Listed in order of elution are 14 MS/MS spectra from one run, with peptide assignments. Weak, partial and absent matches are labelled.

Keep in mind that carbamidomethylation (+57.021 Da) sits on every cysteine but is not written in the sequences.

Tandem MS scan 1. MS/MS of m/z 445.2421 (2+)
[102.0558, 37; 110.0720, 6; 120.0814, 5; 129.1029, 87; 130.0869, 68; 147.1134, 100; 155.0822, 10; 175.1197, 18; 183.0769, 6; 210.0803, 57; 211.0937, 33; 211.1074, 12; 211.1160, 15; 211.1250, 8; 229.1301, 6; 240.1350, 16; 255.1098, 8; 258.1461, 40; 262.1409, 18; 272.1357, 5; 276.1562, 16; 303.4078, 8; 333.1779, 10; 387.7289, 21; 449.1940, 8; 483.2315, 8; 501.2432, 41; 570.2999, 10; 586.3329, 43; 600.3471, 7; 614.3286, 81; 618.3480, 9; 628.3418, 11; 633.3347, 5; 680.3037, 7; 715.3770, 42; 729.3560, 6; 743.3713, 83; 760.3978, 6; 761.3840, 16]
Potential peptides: {"DRGATLEK": "fairly high"}
Formula: C36H64N12O14
Explained intensity: 69%
Matched peaks: [(147.11, "y1"), (276.16, "y2"), (618.35, "y6"), (387.73, "y7²⁺"), (272.14, "b2"), (501.24, "b5"), (614.33, "b6"), (743.37, "b7"), (129.10, "y1-H2O"), (130.09, "y1-NH3"), (258.15, "y2-H2O"), (255.11, "b2-NH3"), (483.23, "b5-H2O"), (586.33, "a6"), (715.38, "a7"), (102.06, "E immonium")]

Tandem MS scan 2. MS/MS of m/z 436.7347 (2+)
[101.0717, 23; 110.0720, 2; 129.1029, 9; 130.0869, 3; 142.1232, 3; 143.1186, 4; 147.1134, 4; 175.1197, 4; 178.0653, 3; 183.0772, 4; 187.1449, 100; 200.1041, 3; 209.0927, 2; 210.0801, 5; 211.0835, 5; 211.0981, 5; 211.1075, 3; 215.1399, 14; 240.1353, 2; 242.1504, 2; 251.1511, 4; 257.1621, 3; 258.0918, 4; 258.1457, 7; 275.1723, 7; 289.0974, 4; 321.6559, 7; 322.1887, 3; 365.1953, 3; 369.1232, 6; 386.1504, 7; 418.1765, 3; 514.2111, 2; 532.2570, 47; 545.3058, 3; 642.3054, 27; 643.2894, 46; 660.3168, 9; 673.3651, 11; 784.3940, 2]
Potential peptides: {"AQQEQLR": "very low"}
Matched peaks: [(175.12, "y1"), (545.31, "y4"), (673.37, "y5"), (200.10, "b2"), (784.39, "y6-NH3"), (183.08, "b2-NH3"), (101.07, "Q immonium")]

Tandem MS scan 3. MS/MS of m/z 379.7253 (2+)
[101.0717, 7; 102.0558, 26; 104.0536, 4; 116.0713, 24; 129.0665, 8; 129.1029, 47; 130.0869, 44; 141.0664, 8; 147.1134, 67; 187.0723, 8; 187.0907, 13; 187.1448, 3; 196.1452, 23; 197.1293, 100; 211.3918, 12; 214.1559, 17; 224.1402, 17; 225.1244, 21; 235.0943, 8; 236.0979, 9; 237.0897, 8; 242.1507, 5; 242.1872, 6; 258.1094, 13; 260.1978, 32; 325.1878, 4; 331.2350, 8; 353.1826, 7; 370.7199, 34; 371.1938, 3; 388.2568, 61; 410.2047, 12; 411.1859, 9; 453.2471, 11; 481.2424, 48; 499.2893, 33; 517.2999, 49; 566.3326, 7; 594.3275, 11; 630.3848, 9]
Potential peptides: {"QLEGALK": "high"}
Formula: C33H59N9O11
Explained intensity: 72%
Matched peaks: [(147.11, "y1"), (260.20, "y2"), (331.24, "y3"), (388.26, "y4"), (517.30, "y5"), (630.38, "y6"), (242.15, "b2"), (371.19, "b3"), (129.10, "y1-H2O"), (130.09, "y1-NH3"), (242.19, "y2-H2O"), (499.29, "y5-H2O"), (224.14, "b2-H2O"), (225.12, "b2-NH3"), (353.18, "b3-H2O"), (410.20, "b4-H2O"), (411.19, "b4-NH3"), (481.24, "b5-H2O"), (594.33, "b6-H2O"), (101.07, "a1"), (214.16, "a2"), (370.72, "p-H2O²⁺"), (129.07, "internal GA"), (187.07, "internal EG"), (258.11, "internal EGA"), (102.06, "E immonium")]

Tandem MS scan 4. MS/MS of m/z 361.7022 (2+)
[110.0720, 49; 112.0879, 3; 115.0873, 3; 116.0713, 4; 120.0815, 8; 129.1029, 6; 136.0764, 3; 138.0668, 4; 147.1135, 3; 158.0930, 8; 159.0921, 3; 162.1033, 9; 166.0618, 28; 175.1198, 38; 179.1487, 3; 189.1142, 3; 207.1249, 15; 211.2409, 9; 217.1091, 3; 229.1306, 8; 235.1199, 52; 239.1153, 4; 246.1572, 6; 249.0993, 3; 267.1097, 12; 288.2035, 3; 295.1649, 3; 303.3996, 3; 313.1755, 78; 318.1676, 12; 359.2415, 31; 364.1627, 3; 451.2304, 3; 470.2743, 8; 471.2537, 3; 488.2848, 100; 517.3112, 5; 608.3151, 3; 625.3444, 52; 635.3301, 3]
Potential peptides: {"KGGAYAR": "very low"}
Matched peaks: [(175.12, "y1"), (246.16, "y2"), (158.09, "y1-NH3"), (229.13, "y2-NH3"), (112.09, "R-NH3 immonium"), (136.08, "Y immonium")]

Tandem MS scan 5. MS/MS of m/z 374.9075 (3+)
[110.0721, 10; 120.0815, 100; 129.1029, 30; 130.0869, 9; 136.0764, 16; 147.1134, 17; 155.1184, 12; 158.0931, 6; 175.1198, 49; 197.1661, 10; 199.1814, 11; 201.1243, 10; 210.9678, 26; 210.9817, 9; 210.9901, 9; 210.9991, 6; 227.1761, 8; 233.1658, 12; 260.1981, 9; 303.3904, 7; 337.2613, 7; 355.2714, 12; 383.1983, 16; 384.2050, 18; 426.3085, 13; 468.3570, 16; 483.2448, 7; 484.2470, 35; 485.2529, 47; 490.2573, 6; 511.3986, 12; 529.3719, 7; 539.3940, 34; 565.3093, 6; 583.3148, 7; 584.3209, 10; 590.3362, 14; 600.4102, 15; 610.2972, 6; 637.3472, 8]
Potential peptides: no confident match

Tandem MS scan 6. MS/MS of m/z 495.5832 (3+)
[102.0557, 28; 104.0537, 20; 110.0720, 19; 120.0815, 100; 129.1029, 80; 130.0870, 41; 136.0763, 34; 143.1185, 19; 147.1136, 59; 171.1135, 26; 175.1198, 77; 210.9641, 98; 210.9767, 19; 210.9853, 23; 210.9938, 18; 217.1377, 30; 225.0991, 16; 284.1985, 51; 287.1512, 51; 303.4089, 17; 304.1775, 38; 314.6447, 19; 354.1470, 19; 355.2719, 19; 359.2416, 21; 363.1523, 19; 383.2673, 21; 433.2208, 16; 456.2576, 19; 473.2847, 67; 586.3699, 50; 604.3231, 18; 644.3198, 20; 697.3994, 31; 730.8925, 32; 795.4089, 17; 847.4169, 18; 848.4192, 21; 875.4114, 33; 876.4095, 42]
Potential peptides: unidentified

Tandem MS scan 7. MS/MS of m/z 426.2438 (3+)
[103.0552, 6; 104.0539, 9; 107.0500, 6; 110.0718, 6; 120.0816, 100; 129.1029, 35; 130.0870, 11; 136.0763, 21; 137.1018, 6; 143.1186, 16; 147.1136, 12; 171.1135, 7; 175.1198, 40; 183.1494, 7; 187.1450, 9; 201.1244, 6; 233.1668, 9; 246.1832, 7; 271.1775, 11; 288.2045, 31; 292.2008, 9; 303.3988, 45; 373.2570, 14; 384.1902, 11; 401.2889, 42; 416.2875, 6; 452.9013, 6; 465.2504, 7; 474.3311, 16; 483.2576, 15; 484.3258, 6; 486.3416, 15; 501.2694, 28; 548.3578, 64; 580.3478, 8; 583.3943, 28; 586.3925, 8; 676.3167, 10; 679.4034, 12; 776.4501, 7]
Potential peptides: {"DGTKVPMFIIR": "high"}
Formula: C58H97N15O15S
Explained intensity: 52%
Matched peaks: [(175.12, "y1"), (288.20, "y2"), (401.29, "y3"), (548.36, "y4"), (679.40, "y5"), (776.45, "y6"), (501.27, "b5"), (271.18, "y2-NH3"), (384.19, "b4-H2O"), (483.26, "b5-H2O"), (104.05, "M immonium"), (120.08, "F immonium")]

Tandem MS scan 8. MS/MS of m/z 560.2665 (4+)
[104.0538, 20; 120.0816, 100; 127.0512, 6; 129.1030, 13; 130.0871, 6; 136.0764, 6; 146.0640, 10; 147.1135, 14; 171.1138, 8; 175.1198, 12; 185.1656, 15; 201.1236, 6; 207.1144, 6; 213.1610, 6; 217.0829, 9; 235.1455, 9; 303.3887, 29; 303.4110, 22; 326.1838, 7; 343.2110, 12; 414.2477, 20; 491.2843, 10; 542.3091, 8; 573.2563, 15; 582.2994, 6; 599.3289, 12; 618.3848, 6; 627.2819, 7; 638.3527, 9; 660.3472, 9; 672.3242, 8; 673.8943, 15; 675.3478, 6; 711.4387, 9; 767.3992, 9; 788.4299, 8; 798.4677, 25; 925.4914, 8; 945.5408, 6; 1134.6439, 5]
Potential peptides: unknown

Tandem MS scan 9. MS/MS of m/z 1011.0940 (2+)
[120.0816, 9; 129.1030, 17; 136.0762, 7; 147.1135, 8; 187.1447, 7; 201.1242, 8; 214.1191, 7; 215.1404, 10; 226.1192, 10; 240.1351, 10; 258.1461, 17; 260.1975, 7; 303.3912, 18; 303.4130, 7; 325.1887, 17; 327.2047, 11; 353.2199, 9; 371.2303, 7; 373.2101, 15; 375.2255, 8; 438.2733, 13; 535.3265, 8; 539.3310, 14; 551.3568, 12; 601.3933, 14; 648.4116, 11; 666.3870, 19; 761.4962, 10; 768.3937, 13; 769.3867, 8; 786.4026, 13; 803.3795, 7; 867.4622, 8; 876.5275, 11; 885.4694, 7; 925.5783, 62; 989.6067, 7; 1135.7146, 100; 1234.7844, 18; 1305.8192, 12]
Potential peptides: none found

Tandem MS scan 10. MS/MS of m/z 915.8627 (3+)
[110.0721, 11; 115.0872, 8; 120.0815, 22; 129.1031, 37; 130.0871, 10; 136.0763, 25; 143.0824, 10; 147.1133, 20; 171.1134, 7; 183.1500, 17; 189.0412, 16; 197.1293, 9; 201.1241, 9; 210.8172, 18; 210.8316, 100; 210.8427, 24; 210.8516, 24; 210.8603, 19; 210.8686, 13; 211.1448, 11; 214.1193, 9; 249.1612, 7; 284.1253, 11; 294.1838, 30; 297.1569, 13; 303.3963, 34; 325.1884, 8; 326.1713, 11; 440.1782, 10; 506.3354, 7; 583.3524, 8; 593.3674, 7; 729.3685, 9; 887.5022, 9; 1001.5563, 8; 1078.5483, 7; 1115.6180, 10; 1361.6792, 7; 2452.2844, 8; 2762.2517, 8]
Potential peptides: no peptide assigned

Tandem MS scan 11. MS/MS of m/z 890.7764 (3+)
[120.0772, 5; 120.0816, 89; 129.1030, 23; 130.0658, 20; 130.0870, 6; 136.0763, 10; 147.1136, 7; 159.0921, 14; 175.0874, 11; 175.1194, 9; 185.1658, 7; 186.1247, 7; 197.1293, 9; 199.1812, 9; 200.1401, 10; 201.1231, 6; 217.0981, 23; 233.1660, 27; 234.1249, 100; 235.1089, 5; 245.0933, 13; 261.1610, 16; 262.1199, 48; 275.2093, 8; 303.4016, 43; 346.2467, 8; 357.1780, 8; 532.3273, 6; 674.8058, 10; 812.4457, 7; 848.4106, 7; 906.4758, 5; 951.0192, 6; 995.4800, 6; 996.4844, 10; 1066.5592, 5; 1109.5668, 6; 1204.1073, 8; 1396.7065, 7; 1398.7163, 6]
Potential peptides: unknown

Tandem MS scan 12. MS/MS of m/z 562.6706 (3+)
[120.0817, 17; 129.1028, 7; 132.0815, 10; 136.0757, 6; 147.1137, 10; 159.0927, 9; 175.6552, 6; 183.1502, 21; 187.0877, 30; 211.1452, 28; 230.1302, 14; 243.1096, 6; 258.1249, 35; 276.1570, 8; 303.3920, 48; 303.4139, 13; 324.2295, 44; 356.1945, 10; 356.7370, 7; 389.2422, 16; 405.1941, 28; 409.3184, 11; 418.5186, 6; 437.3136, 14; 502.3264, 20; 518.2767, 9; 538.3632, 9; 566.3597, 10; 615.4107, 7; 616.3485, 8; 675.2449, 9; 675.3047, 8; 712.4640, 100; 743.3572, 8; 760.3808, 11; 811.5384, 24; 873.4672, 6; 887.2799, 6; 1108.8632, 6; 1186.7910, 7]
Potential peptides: {"VPPLIMEPPPLLEIK": "fairly high"}
Formula: C81H136N16O20S
Explained intensity: 34%
Matched peaks: [(147.11, "y1"), (389.24, "y3"), (502.33, "y4"), (615.41, "y5"), (712.46, "y6"), (356.74, "y6²⁺"), (129.10, "y1-H2O"), (324.23, "internal PLI"), (566.36, "internal PLLEI")]

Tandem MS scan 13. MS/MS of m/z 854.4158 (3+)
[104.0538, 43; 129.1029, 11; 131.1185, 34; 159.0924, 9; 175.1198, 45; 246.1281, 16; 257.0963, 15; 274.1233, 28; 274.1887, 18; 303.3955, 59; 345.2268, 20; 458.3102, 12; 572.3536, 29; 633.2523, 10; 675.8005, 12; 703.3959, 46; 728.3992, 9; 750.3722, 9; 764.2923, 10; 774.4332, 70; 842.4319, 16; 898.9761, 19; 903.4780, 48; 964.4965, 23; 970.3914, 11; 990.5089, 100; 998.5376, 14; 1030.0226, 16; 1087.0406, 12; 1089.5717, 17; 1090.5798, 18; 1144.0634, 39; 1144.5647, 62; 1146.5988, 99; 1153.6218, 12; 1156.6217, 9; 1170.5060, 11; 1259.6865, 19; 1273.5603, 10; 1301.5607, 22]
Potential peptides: no confident match

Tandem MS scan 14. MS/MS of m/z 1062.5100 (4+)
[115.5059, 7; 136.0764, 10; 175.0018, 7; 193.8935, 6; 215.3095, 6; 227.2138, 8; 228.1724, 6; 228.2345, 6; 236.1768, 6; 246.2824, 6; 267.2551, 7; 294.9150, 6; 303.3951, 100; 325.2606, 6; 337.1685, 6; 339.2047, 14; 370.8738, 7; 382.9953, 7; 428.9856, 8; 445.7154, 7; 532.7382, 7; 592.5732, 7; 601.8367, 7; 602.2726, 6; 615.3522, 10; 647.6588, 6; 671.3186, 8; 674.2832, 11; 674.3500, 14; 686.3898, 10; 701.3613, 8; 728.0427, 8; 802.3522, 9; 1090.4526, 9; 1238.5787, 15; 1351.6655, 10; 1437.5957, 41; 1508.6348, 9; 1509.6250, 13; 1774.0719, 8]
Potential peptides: {"RLTDSGAMGYSVIVSATASDAAPLQYLAPYSGCAMGEYFR": "low"}
Matched peaks: [(671.32, "y5"), (802.35, "y6"), (1090.45, "y9"), (1437.60, "y12"), (1508.63, "y13"), (701.36, "b7"), (1238.58, "b12"), (1351.67, "b13"), (339.20, "internal PLQ"), (615.35, "internal PLQYL"), (686.39, "internal PLQYLA"), (136.08, "Y immonium")]

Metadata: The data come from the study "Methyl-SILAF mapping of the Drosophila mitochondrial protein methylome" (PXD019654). Sample origin: Drosophila melanogaster. The enzyme used for digestion was trypsin. Tandem mass spectra were obtained by HCD.